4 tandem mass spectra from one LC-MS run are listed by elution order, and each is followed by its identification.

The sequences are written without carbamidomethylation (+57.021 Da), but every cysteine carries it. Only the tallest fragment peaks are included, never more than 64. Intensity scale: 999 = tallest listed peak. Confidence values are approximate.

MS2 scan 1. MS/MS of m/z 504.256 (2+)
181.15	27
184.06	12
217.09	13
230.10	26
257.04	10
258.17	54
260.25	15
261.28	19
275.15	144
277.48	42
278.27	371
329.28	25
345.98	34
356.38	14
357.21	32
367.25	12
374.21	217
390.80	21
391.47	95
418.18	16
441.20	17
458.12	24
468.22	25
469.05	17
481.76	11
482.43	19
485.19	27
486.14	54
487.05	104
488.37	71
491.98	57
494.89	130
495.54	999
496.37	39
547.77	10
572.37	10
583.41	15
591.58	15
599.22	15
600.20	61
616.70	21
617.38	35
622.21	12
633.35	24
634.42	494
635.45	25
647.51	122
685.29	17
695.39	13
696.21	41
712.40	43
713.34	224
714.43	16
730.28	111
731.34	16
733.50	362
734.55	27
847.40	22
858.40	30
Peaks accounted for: 181.15 [y1+ +R[Label:13C(6)]], 278.27 [y2+ +P], 391.47 [y3+ +L], 634.42 [y5+ +EN], 733.50 [y6+ +V], 275.15 [b2+ +CN], 374.21 [b3+ +V], 730.28 [b6+ +ENL], 488.37 [y4-NH3+], 258.17 [b2-NH3+], 357.21 [b3-NH3+], 485.19 [b4-H2O+], 486.14 [b4-NH3+], 600.20 [b5-NH3+], 712.40 [b6-H2O+], 713.34 [b6-NH3+], 495.54 [precursor-H2O++], 635.45 [y5+ iso1], 714.43 [b6-NH3+ iso1], 731.34 [b6+ iso1], 734.55 [y6+ iso1]
Potential peptides:
#1 CNVENLPR[Label:13C(6)] (0.99)
Molecular formula: C34[13C]6H68N14O14S | Measured neutral mass: 1006.497 Da | Stretches of unproven order: C1-N2, E4-N5

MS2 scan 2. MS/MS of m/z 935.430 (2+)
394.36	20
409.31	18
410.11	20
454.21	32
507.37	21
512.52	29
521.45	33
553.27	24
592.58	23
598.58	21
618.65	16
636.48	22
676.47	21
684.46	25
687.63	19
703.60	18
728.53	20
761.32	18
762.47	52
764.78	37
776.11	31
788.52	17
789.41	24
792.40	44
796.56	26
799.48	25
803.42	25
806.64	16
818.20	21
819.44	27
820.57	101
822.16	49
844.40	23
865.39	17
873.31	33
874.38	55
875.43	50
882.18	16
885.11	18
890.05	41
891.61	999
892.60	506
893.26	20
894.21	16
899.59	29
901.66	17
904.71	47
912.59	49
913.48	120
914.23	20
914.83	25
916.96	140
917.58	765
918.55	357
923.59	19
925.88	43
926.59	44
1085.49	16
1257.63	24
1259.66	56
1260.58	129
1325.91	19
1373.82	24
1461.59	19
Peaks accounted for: 394.36 [y3+ +VNR[Label:13C(6)]], 507.37 [y4+ +I], 636.48 [y5+ +E], 799.48 [y6+ +Y], 913.48 [y7+ +N], 1260.58 [y10+ +PSY], 926.59 [precursor-H2O++]
Potential peptides:
#1 NYMSNPSYNYEIVNR[Label:13C(6)] (0.90)
Molecular formula: C75[13C]6H118N22O27S | Measured neutral mass: 1868.845 Da | Stretches of unproven order: N1-N5, P6-Y8, V13-R15

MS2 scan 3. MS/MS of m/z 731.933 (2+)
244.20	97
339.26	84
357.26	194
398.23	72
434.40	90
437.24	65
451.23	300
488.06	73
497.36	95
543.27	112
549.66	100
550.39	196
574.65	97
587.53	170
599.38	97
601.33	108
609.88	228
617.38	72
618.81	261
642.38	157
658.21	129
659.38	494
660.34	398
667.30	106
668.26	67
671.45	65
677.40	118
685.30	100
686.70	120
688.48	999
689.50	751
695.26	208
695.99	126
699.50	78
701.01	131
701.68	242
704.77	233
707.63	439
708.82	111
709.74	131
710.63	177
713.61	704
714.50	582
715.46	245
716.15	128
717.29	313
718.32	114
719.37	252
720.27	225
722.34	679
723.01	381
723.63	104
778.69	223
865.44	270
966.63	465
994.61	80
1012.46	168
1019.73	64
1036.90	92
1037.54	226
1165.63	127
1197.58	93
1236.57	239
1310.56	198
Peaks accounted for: 451.23 [y4+], 550.39 [y5+ +V], 865.44 [y8+ +SDL], 966.63 [y9+ +T], 1037.54 [y10+ +A], 1165.63 [y11+ +Q], 1236.57 [y12+ +A], 618.81 [y12++], 497.36 [b5+], 685.30 [b7+ +TS], 1012.46 [b10+ +DLV], 1197.58 [b12+ +NA], 1310.56 [b13+ +I], 1019.73 [y10-H2O+], 667.30 [b7-H2O+], 994.61 [b10-H2O+], 398.23 [a4+], 723.01 [precursor-H2O++]
Potential peptides:
#1 ILAQATSDLVNAIK[Label:13C(6)] (0.99)
Molecular formula: C58[13C]6H113N17O21 | Measured neutral mass: 1461.851 Da | Stretches of unproven order: D8-L9, N11-A12

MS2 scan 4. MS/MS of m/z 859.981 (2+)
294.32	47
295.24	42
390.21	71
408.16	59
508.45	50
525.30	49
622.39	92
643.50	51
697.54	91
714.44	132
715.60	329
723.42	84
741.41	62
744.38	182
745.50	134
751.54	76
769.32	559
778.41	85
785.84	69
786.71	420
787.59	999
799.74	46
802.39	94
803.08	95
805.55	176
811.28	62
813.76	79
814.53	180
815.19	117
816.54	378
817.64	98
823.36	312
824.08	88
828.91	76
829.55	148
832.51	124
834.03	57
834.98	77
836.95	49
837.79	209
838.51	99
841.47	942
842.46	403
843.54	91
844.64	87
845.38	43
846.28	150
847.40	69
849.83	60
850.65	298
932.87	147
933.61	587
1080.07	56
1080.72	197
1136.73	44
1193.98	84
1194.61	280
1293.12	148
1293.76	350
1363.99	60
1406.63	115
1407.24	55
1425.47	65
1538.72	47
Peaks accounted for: 294.32 [y2+ +LR[Label:13C(6)]], 723.42 [y6+], 933.61 [y8+ +PI], 1080.72 [y9+ +F], 1194.61 [y10+ +N], 1293.76 [y11+ +V], 803.08 [y14++ +PTI], 525.30 [b5+], 408.16 [b4-H2O+], 622.39 [y5+ or b6-NH3+]
Potential peptides:
#1 NPTIVNFPITNVDLR[Label:13C(6)] (0.99)
Molecular formula: C71[13C]6H125N21O23 | Measured neutral mass: 1717.947 Da | Stretches of unproven order: P2-I4, P8-I9, T10-D13, L14-R15

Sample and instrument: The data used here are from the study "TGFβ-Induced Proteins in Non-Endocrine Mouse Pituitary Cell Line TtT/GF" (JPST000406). Species: Mus musculus. Experimental condition: strain: TtT/GF; material: cultured cells; silac mix: vehicle (light) and SB431542 TGFβ receptor I inhibitor (heavy); fraction: fraction 8. Protease used: trypsin. Measured on LTQ Orbitrap. The fragment scans are low resolution (about ±0.5 m/z).